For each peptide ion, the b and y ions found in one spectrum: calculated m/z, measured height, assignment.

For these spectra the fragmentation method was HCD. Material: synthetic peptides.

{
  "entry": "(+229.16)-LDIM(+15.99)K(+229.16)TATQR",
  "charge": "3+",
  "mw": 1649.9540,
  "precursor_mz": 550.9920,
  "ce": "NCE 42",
  "mz_values": [175.119,303.178,343.254,404.225,458.281,467.288,475.262,538.333,571.365,576.310,588.857,597.347,624.375,674.899,718.401,738.928,933.568],
  "intensity_values": [64,11,25,5,100,13,24,6,22,13,4,4,5,2,2,3,2],
  "annotation": ["y1","y2","b1","y3","b2","y6++","y4","b5++","b3","y5","b6++","y8++","b7++","b8++","b4","b9++","y6"]
}

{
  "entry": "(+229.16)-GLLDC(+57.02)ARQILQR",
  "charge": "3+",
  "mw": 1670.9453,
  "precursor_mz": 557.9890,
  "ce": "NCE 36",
  "mz_values": [175.119,287.192,303.178,400.276,407.256,416.262,442.775,508.281,513.360,522.790,529.346,572.311,580.304,628.387,628.853,636.846,657.404,685.395,693.388,749.424,788.417,859.455,1256.698,1369.782],
  "intensity_values": [41,4,7,15,1,14,4,15,16,100,12,20,3,71,30,4,20,29,3,31,10,5,2,1],
  "annotation": ["y1","b1","y2","b2","y6++","y3","y7++","b7++","b3","y8++","y4","b8++","y9++","b4","b9++","y10++","y5","b10++","y11++","b11++","b5","b6","b9","b10"]
}

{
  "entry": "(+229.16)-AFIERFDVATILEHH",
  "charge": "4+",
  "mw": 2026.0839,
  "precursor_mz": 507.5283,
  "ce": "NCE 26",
  "mz_values": [156.077,268.135,293.136,324.677,375.201,410.719,422.178,448.276,460.253,535.262,554.803,604.337,624.679,639.856,648.346,690.380,746.922,749.394,803.464,820.431,867.985],
  "intensity_values": [14,18,10,13,10,2,27,1,2,81,35,59,5,81,21,100,28,13,1,1,2],
  "annotation": ["y1","y4++","y2","y5++","y6++","y7++","y3","b2","y8++","y4","b7++","b8++","b14+++","b9++","y5","b10++","b11++","y6","b12++","y7","b13++"]
}

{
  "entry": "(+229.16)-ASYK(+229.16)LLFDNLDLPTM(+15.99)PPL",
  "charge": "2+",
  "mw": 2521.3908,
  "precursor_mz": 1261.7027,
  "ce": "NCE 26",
  "mz_values": [229.155,326.207,473.243,671.343,784.427,812.479,869.993,908.561,926.535,975.061,1021.645,1025.585,1099.103,1134.729,1147.629,1281.797,1396.824,1738.978,1852.062],
  "intensity_values": [11,100,9,46,9,2,16,1,27,3,2,14,53,3,3,3,4,3,8],
  "annotation": ["y2","y3","y4","y6","y7","b10++","b11++","b4","b12++","b13++","b5","b14++","b15++","b6","b16++","b7","b8","b11","b12"]
}

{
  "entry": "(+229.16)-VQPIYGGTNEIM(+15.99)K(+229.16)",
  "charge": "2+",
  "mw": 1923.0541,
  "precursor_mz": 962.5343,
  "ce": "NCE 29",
  "mz_values": [329.239,376.276,457.297,667.434,830.497,887.519,1094.571,1257.635,1288.673,1467.771,1595.830],
  "intensity_values": [50,20,100,20,20,10,20,10,10,50,20],
  "annotation": ["b1","y1","b2","b4","b5","b6","y8","y9","b10","y11","y12"]
}

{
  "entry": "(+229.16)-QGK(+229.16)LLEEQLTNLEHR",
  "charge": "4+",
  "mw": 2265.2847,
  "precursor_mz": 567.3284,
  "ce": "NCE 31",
  "mz_values": [156.593,175.119,277.656,312.178,334.677,358.229,385.201,386.758,441.220,441.743,443.300,499.842,505.773,554.305,564.363,628.884,668.347,692.914,698.065,749.456,769.395,799.980,857.001,882.479,978.064,1010.538],
  "intensity_values": [3,9,2,15,5,1,12,9,18,4,29,43,1,19,57,58,39,100,2,23,52,7,7,15,2,2],
  "annotation": ["y2++","y1","y4++","y2","y5++","b1","y6++","b3++","y3","y7++","b4++","b5++","y8++","y4","b6++","b7++","y5","b8++","b14+++","b9++","y6","b10++","b11++","y7","b13++","y8"]
}

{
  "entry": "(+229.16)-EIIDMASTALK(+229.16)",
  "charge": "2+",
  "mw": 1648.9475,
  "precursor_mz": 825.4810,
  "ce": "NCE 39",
  "mz_values": [359.213,376.276,472.297,489.360,560.397,585.381,661.445,700.408,748.477,819.514,831.448,902.485,950.554,989.518,1065.581,1090.565,1161.602,1178.665,1274.686,1291.749],
  "intensity_values": [100,59,55,25,17,19,11,61,16,11,16,12,15,6,11,3,4,7,3,4],
  "annotation": ["b1","y1","b2","y2","y3","b3","y4","b4","y5","y6","b5","b6","y7","b7","y8","b8","b9","y9","b10","y10"]
}

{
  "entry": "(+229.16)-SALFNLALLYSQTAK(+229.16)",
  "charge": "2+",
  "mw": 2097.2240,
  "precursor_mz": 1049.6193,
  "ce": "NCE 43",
  "mz_values": [317.202,376.276,388.239,447.313,501.323,548.361,648.392,676.419,762.435,763.451,875.519,926.514,946.556,1039.599,1059.640,1152.683,1172.724,1223.720],
  "intensity_values": [55,47,100,28,83,24,43,13,88,37,44,12,45,12,20,5,5,6],
  "annotation": ["b1","y1","b2","y2","b3","y3","b4","y4","b5","y5","b6","y6","b7","y7","b8","y8","b9","y9"]
}

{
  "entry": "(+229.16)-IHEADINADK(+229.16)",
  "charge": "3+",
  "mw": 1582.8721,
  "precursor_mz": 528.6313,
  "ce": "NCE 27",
  "mz_values": [240.660,305.182,338.695,340.700,343.254,376.276,395.237,398.214,454.756,480.313,491.303,511.777,547.296,562.340,604.809,609.356,676.383,680.393,789.467,795.420,904.494,908.504],
  "intensity_values": [2,10,5,13,1,17,2,100,23,6,37,45,18,34,4,3,38,4,3,19,3,6],
  "annotation": ["b2++","b3++","y4++","b4++","b1","y1","y5++","b5++","b6++","b2","y2","b7++","b8++","y3","b9++","b3","y4","b4","y5","b5","y6","b6"]
}

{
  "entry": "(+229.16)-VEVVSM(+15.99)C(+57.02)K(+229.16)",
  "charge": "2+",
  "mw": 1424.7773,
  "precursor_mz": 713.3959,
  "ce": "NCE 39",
  "mz_values": [329.239,376.276,458.281,536.306,557.350,656.418,683.342,743.450,770.374,869.442,968.511,1097.553],
  "intensity_values": [60,37,100,27,64,42,2,20,5,2,2,2],
  "annotation": ["b1","y1","b2","y2","b3","b4","y3","b5","y4","y5","y6","y7"]
}

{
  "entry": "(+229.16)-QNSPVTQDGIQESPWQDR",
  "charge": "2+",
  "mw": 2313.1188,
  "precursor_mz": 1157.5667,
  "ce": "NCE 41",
  "mz_values": [175.119,290.146,358.229,418.204,472.272,559.304,604.284,656.357,701.337,755.425,788.369,856.473,917.411,984.531,1045.470,1099.558,1156.580,1215.575],
  "intensity_values": [98,11,100,10,78,75,5,5,45,24,45,11,8,5,7,15,9,55],
  "annotation": ["y1","y2","b1","y3","b2","b3","y4","b4","y5","b5","y6","b6","y7","b7","y8","b8","b9","y10"]
}

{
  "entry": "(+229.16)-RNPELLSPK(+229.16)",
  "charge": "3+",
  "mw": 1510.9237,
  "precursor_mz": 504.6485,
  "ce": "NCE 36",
  "mz_values": [193.639,237.168,250.661,280.684,299.187,363.708,376.276,386.271,420.250,473.328,476.793,500.314,506.816,520.309,560.361,568.835,673.445,726.410,786.529,839.494,952.578,1012.624,1039.610,1126.667],
  "intensity_values": [6,38,19,7,4,71,43,6,39,100,31,5,7,28,50,2,21,15,10,15,8,10,11,1],
  "annotation": ["b1++","y2++","b2++","y3++","b3++","b4++","y1","b1","b5++","y2","b6++","b2","y7++","b7++","y3","b8++","y4","b4","y5","b5","b6","y7","b7","y8"]
}

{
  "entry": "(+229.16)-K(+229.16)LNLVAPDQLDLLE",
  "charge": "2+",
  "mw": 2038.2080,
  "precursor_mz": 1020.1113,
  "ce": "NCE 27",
  "mz_values": [261.145,587.428,655.416,700.512,719.445,730.398,775.987,814.555,833.501,890.043,927.639,942.478,946.585,1013.515,1026.708,1097.745,1309.824,1437.883],
  "intensity_values": [3,3,19,2,14,2,22,2,95,100,5,16,61,10,21,31,4,1],
  "annotation": ["y2","b1","b8++","b2","b9++","y6","b10++","b3","b11++","b12++","b4","y8","b13++","y9","b5","b6","b8","b9"]
}

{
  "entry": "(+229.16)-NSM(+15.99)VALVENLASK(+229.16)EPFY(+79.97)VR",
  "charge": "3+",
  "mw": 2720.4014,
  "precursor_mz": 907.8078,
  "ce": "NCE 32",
  "mz_values": [175.119,274.187,344.213,431.245,517.217,578.281,624.323,667.839,677.349,703.358,748.386,759.900,761.338,816.921,861.470,890.381,916.521,960.539,981.043,987.519,1023.037,1072.571,1089.581,1203.624,1247.639,1274.152,1334.671,1405.708],
  "intensity_values": [56,11,25,25,9,11,13,35,17,29,30,20,100,34,30,14,33,11,64,10,21,15,13,11,13,10,11,17],
  "annotation": ["y1","y2","b1","b2","y3","b3","y7++","y8++","b4","y9++","b5","y10++","y5","y11++","b6","y6","b13++","b7","b14++","y14++","y15++","y16++","b8","b9","y7","b18++","y8","y9"]
}